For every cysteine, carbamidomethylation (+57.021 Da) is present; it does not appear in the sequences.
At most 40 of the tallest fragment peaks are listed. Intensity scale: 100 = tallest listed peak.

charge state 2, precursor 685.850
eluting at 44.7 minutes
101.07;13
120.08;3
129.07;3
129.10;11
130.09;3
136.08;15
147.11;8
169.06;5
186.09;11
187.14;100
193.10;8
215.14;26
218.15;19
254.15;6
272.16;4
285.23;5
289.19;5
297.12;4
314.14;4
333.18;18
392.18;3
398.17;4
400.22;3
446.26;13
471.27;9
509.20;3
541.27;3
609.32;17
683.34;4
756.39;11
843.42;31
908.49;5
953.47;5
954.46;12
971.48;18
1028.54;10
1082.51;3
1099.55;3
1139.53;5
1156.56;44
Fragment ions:
- F immonium, 120.08
- y1-H2O, 129.10
- y1-NH3, 130.09
- Y immonium, 136.08
- y1, 147.11
- GQ internal, 186.09
- a2, 187.14
- b2, 215.14
- y2, 218.15
- b3-H2O, 254.15
- b3, 272.16
- GQQ internal, 314.14
- y3, 333.18
- YID internal, 392.18
- SFY internal, 398.17
- b4, 400.22
- y4, 446.26
- y9-H2O^2, 541.27
- y5, 609.32
- y6, 756.39
- y7, 843.42
- y8-H2O, 953.47
- y8-NH3, 954.46
- y8, 971.48
- y9-NH3, 1082.51
- y9, 1099.55
- y10-NH3, 1139.53
- y10, 1156.56
Candidate: TLGQQSFYIDAK - very high
Monoisotopic mass: 1369.6878 Da
Share of listed intensity explained: 85%
Backbone bonds with an ion: 10 of 11
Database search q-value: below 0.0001
Organism: Sordaria macrospora
Order not shown by the fragments: T1-L2

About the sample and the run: Sample from Sordaria macrospora. Conditions of this sample: strain: R19027 (wild type); genotype: wild type; genome: PRJNA391581; material: mycelium; time: 7 days; medium: BMM liquid medium; method: trypsin digestion, pH 8. Digestion of the proteins employed trypsin.